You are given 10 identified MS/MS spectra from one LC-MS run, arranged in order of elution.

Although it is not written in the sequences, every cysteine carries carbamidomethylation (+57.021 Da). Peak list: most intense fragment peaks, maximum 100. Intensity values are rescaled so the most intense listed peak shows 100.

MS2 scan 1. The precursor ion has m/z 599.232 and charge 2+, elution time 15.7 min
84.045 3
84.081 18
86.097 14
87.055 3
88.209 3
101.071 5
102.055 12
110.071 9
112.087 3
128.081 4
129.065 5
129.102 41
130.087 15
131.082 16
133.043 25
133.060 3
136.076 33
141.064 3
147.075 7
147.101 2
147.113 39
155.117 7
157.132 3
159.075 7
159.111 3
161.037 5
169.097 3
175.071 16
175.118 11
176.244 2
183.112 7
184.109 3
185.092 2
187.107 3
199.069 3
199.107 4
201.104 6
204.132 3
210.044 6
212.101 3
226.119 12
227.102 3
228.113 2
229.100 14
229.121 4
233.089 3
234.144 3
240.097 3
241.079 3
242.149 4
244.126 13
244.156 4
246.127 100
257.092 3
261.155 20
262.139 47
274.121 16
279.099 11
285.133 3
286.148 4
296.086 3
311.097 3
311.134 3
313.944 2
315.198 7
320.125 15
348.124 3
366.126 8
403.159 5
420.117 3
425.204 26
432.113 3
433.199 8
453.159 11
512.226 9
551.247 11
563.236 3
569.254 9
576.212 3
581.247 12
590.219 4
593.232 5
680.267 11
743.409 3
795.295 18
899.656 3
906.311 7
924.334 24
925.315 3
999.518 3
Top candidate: CLEDSCGDNK, 99%
Fragment assignments: imm(E-H2O) 84.045 | imm(K-NH3) 84.081 | imm(L/I) 86.097 | imm(N) 87.055 | imm(E) 102.055 | y(1)-H2O 129.102 | y(1)-NH3 130.087 | a(1) 133.043 | y(1) 147.113 | y(2)-NH3 244.126 | a(2) 246.127 | y(2) 261.155 | b(2) 274.121 | b(3) 403.159 | int(DSCG) 420.117 | y(4) 433.199 | y(5)-NH3 576.212 | precursor-H2O++ 590.219 | y(5) 593.232 | y(6) 680.267 | y(7) 795.295 | y(8)-H2O 906.311 | y(8) 924.334

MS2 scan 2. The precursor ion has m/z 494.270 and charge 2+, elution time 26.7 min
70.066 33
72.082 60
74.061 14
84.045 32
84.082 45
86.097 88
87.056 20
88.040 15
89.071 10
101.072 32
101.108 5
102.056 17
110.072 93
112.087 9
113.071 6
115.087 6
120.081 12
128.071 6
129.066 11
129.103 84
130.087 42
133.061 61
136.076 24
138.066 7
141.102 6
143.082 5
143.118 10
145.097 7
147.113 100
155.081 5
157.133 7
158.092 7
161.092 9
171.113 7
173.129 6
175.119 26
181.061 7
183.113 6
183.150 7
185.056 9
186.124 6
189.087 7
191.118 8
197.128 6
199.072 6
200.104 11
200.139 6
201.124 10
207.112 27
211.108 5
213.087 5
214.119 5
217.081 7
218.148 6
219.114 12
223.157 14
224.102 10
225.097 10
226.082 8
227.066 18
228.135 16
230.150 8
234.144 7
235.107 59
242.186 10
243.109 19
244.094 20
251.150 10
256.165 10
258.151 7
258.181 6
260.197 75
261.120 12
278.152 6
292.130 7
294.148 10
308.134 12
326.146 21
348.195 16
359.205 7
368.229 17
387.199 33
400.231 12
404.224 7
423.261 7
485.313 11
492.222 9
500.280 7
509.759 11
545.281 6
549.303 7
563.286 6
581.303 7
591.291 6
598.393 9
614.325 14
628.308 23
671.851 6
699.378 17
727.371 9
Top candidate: TSHIAALM[Oxidation]K, 99%
Fragment assignments: a(1) 74.061 | imm(K-NH3) 84.082 | imm(L/I) 86.097 | imm(K) 101.108 | imm(H) 110.072 | y(1)-H2O 129.103 | y(1)-NH3 130.087 | y(1) 147.113 | a(2) 161.092 | b(2) 189.087 | y(2)-CH4SO 230.150 | int(IAA) 256.165 | y(2) 294.148 | b(3)-H2O 308.134 | b(3) 326.146 | y(7)-CH4SO++ 368.229 | y(7)++ 400.231 | y(5) 549.303 | b(6) 581.303 | y(6)-CH4SO 598.393

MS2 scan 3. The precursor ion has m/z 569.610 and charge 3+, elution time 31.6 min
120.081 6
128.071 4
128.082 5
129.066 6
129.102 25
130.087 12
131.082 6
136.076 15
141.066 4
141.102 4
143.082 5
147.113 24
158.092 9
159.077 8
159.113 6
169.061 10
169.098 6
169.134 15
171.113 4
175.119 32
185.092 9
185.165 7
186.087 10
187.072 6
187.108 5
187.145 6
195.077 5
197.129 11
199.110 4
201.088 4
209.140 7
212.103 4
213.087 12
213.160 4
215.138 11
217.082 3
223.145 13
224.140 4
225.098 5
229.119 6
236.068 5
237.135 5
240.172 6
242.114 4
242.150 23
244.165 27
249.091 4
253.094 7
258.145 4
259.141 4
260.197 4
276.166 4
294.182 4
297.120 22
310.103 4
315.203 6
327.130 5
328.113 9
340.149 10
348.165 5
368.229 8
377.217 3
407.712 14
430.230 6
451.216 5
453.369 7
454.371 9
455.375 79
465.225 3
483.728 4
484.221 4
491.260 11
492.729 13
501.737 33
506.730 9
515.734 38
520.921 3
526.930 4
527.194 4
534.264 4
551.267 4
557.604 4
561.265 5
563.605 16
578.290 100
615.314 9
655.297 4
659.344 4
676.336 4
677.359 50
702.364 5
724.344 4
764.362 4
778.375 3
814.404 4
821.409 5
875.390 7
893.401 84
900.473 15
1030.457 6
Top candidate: EIRSEYDHVSNTTR, 99%
Fragment assignments: imm(Y) 136.076 | y(1)-NH3 158.092 | int(VS-CO) 159.113 | int(VS-H2O) 169.098 | y(1) 175.119 | int(VS) 187.108 | int(HV-CO) 209.140 | a(2) 215.138 | int(SE) 217.082 | int(DH-CO) 225.098 | int(HV) 237.135 | int(DH) 253.094 | y(2)-NH3 259.141 | y(2) 276.166 | y(3) 377.217 | y(7)++ 407.712 | y(8)++ 465.225 | y(4) 491.260 | b(8)-H2O++ 506.730 | b(8)++ 515.734 | y(5)-NH3 561.265 | precursor-H2O+++ 563.605 | y(5) 578.290 | b(5) 615.314 | y(6)-H2O 659.344 | y(6) 677.359 | b(6) 778.375 | b(7)-H2O 875.390 | b(7) 893.401 | b(8) 1030.457

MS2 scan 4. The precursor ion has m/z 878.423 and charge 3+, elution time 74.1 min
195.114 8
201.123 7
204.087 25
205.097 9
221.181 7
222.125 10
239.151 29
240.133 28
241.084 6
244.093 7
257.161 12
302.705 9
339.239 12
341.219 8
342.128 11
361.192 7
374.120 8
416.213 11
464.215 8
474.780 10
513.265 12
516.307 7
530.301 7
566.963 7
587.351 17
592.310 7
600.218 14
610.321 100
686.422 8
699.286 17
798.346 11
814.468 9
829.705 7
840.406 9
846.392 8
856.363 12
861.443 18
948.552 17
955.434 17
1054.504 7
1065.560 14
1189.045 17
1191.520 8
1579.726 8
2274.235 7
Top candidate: KQPEDEEVVEEEDEPLKPPPGDK, 90%
Fragment assignments: int(PP) 195.114 | b(2)-H2O 239.151 | b(2)-NH3 240.133 | b(2) 257.161 | int(PLK) 339.239 | int(PED) 342.128 | y(7)-NH3++ 361.192 | int(EDE) 374.120 | y(4) 416.213 | int(PPPGD) 464.215 | y(9)++ 474.780 | y(5) 513.265 | y(10)-H2O++ 530.301 | y(6)-H2O 592.310 | int(PEDEE) 600.218 | y(6) 610.321 | int(PEDEEV) 699.286 | b(7) 856.363 | y(9) 948.552 | b(8) 955.434 | b(9) 1054.504 | y(21)++ 1189.045 | y(14) 1579.726

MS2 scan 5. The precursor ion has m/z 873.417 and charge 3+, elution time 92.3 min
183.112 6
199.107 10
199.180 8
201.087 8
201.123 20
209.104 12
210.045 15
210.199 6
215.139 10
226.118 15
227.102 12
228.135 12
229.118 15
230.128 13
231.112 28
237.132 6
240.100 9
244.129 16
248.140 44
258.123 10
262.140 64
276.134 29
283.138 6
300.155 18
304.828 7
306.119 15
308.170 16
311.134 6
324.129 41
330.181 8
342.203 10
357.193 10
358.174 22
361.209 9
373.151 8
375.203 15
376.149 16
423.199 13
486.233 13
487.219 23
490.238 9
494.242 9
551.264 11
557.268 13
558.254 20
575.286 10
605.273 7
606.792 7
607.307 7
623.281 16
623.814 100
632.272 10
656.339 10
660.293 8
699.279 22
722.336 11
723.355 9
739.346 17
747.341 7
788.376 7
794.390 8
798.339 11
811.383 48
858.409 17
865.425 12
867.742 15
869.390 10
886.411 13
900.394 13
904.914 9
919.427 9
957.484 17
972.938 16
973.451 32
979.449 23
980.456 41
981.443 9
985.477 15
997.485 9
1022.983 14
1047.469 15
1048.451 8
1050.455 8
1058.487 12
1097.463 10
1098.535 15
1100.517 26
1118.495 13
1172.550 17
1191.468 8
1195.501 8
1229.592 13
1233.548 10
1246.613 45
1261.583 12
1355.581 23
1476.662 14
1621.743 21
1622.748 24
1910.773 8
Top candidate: QFVEAVHADPYDPNREQNFVDK, 90%
Fragment assignments: int(EA) 201.087 | int(VE-CO) 201.123 | int(HA) 209.104 | int(VE) 229.118 | y(2)-H2O 244.129 | a(2) 248.140 | b(2)-H2O 258.123 | y(2) 262.140 | b(2) 276.134 | int(VEA) 300.155 | int(AVH) 308.170 | int(HAD) 324.129 | b(3)-H2O 357.193 | b(3)-NH3 358.174 | y(3) 361.209 | b(3) 375.203 | int(DPY) 376.149 | int(VHAD) 423.199 | b(4)-H2O 486.233 | b(4)-NH3 487.219 | b(9)-H2O++ 490.238 | b(5)-H2O 557.268 | b(5)-NH3 558.254 | b(5) 575.286 | y(10)++ 623.814 | b(6)-H2O 656.339 | int(PNREQN) 739.346 | b(7)-NH3 794.390 | y(13)++ 811.383 | b(8)-NH3 865.425 | precursor-NH3+++ 867.742 | y(16)++ 972.938 | b(9)-H2O 979.449 | b(9)-NH3 980.456 | b(9) 997.485 | b(18)-NH3++ 1047.469 | y(10)-NH3 1229.592 | y(10) 1246.613 | b(12)-NH3 1355.581 | y(13) 1621.743 | y(13) isotope 1622.748

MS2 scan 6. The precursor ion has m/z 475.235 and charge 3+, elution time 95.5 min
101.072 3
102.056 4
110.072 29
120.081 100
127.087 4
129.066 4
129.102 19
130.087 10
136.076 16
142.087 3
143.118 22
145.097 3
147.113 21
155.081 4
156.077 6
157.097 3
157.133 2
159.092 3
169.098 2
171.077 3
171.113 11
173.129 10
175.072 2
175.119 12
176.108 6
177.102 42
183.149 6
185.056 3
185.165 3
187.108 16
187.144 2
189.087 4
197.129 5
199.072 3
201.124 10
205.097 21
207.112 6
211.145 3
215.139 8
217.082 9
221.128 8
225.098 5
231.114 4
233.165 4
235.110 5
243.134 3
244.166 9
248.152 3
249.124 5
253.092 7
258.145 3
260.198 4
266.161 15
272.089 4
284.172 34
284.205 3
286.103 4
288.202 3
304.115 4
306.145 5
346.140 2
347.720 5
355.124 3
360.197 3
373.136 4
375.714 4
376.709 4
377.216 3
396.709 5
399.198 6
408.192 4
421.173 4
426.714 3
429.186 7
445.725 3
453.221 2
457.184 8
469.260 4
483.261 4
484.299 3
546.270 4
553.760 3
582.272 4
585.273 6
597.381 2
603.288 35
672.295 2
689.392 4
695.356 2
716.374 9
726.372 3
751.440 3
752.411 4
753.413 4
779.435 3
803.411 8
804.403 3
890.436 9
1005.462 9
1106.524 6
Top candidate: IGFTDSSIGFDHK, 99%
Fragment assignments: imm(H) 110.072 | imm(F) 120.081 | y(1)-H2O 129.102 | y(1)-NH3 130.087 | a(2) 143.118 | y(1) 147.113 | b(2) 171.113 | int(SI-CO) 173.129 | int(SS) 175.072 | int(GF-CO) 177.102 | int(TD-CO) 189.087 | int(TD-H2O) 199.072 | int(SI) 201.124 | int(GF) 205.097 | int(TD) 217.082 | int(FT-CO) 221.128 | int(DH-CO) 225.098 | int(FT-H2O) 231.114 | int(FT) 249.124 | int(DH) 253.092 | int(SIG) 258.145 | y(2)-H2O 266.161 | y(2) 284.172 | int(TDS-H2O) 286.103 | int(TDS) 304.115 | int(GFT) 306.145 | y(3) 399.198 | int(GFTD) 421.173 | y(8)++ 445.725 | int(GFDH) 457.184 | y(4) 546.270 | y(10)++ 553.760 | y(5)-H2O 585.273 | y(5) 603.288 | y(6) 716.374 | y(7) 803.411 | y(8) 890.436 | y(9) 1005.462 | y(10) 1106.524

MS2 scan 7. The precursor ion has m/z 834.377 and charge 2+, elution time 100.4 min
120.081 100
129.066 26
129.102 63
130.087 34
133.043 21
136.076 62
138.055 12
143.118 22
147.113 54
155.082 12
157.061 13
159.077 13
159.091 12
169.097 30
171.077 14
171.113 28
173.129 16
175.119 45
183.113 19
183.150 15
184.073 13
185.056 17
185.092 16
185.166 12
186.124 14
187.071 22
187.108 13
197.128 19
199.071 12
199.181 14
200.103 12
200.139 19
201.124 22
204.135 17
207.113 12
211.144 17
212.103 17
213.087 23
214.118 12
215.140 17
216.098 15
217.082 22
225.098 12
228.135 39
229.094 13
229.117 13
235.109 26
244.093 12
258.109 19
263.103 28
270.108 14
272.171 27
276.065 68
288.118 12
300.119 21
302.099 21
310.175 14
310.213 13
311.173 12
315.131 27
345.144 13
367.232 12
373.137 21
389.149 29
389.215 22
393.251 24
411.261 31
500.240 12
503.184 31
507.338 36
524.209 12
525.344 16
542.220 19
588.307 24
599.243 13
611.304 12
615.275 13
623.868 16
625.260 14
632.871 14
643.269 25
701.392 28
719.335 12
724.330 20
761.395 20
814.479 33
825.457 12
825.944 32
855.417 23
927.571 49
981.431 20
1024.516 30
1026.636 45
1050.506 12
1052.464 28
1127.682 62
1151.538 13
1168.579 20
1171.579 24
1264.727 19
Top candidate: CDLNLADFNSENAGK, 90%
Fragment assignments: imm(F) 120.081 | y(1)-H2O 129.102 | y(1)-NH3 130.087 | a(1) 133.043 | y(1) 147.113 | y(2)-H2O 186.124 | y(2)-NH3 187.108 | y(2) 204.135 | b(2) 276.065 | int(ENA) 315.131 | b(3) 389.149 | y(4) 389.215 | y(5)-H2O 500.240 | b(5)-NH3 599.243 | y(7) 719.335 | y(9) 981.431 | y(10) 1052.464

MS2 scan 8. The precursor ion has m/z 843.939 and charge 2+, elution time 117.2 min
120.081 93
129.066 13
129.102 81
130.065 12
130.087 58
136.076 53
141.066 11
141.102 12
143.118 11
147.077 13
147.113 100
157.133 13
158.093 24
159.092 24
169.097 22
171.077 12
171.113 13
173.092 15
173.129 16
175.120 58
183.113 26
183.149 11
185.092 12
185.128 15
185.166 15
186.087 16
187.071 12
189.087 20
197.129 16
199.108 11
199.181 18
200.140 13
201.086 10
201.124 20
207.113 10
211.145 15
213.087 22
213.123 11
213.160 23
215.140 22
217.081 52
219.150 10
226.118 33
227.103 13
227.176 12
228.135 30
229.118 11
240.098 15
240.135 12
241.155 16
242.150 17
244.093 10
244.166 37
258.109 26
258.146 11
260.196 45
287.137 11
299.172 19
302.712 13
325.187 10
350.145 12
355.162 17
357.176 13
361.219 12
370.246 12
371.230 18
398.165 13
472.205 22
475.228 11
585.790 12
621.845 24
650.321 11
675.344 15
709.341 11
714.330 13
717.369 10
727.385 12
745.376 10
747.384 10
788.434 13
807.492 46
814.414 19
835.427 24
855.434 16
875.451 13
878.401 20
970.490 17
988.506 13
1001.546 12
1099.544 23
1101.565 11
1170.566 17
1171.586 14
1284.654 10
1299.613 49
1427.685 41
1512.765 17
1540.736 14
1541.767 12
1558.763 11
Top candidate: SELDQLRQEAEQLK, 99%
Fragment assignments: y(1)-H2O 129.102 | y(1)-NH3 130.087 | y(1) 147.113 | a(2) 189.087 | b(2) 217.081 | y(2) 260.196 | int(LDQ) 357.176 | y(3)-H2O 370.246 | y(3)-NH3 371.230 | b(10)++ 585.790 | y(10)++ 621.845 | b(11)++ 650.321 | b(12)++ 714.330 | y(6) 717.369 | y(12)-NH3++ 727.385 | precursor-NH3++ 835.427 | b(8) 970.490 | y(8) 1001.546 | b(9) 1099.544 | b(10) 1170.566 | b(11) 1299.613 | b(12) 1427.685 | a(13) 1512.765 | b(13) 1540.736

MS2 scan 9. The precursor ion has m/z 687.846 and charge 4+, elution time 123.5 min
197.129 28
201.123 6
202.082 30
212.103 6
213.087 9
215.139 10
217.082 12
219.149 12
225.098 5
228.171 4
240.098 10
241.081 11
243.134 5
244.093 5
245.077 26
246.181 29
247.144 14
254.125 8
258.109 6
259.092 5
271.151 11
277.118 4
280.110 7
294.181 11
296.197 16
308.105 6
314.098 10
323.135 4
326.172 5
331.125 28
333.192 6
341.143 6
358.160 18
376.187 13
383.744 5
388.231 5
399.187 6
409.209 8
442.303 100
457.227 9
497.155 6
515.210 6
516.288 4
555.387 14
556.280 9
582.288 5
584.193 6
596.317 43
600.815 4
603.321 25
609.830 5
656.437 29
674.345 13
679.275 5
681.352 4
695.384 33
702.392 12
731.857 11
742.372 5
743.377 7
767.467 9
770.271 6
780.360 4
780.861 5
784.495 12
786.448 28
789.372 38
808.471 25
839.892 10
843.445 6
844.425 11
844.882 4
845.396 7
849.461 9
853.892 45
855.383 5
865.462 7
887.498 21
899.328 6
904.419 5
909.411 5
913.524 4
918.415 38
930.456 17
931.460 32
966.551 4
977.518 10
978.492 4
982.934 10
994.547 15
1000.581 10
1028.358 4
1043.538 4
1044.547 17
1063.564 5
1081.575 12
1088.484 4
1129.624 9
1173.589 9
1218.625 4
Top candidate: NRPIDVIWSHEDDEEEQTIPVVK, 99%
Fragment assignments: int(PV) 197.129 | int(TI) 215.139 | int(ED-CO) 217.082 | int(SH) 225.098 | y(2)-H2O 228.171 | int(EQ-H2O) 240.098 | int(EE-H2O) 241.081 | int(ED) 245.077 | y(2) 246.181 | b(2)-NH3 254.125 | int(EQ) 258.109 | int(EE) 259.092 | b(2) 271.151 | int(PVV) 296.197 | int(PID) 326.172 | y(7)-H2O++ 383.744 | y(4) 442.303 | y(5) 555.387 | b(5) 596.317 | b(10)-H2O++ 600.815 | y(6) 656.437 | b(11)++ 674.345 | b(6) 695.384 | b(12)++ 731.857 | y(7)-NH3 767.467 | b(13)-H2O++ 780.360 | b(13)-NH3++ 780.861 | y(7) 784.495 | b(13)++ 789.372 | b(7) 808.471 | b(14)-H2O++ 844.882 | b(14)++ 853.892 | b(15)-H2O++ 909.411 | b(15)++ 918.415 | a(8) 966.551 | b(8)-NH3 977.518 | b(16)++ 982.934 | b(8) 994.547 | b(9)-H2O 1063.564 | b(9) 1081.575 | b(18)-H2O++ 1088.484

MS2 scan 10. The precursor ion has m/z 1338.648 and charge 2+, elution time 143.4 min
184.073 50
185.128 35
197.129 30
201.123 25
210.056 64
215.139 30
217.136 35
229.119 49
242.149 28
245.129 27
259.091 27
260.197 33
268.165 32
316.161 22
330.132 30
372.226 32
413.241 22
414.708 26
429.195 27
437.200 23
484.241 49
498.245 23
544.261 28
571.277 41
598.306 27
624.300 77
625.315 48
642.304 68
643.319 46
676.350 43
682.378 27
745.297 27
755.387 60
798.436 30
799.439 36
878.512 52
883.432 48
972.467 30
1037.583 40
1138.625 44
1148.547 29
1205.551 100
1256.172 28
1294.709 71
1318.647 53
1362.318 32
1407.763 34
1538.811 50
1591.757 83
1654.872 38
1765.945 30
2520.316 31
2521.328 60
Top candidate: TIEEAVEEAISWLGSNAEASAEELK, 90%
Fragment assignments: b(2)-H2O 197.129 | b(2) 215.139 | y(2) 260.197 | int(EEA) 330.132 | int(EEAV) 429.195 | b(5) 544.261 | b(6)-H2O 625.315 | y(6) 676.350 | y(11) 1148.547 | y(12) 1205.551 | y(13) 1318.647 | y(15) 1591.757

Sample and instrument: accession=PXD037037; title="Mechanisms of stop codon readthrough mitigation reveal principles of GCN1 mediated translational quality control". Organisms in this study: Caenorhabditis elegans and Homo sapiens. Protein digestion was performed with trypsin. The measurements used Q Exactive HF as the mass spectrometer and HCD for fragmentation.